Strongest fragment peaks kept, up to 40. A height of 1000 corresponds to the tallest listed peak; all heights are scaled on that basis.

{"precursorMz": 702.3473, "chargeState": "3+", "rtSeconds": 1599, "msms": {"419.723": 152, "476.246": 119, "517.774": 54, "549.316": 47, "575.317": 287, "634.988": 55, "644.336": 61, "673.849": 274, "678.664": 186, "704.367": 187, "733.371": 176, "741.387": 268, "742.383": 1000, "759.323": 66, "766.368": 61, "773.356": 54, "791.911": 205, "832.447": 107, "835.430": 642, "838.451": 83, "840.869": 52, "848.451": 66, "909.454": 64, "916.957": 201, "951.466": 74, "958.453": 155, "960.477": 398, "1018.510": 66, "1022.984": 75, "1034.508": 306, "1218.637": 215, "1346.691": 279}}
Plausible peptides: none found
Neutral mass: 2104.020 Da

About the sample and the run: The specimen is from Arabidopsis thaliana. The sample: strain: Col-0; time: 2.5 weeks growth; medium: soil, 16 hour photoperiod. Enzyme used for proteolysis: trypsin. The mass spectrometer used for acquisition was Q Exactive.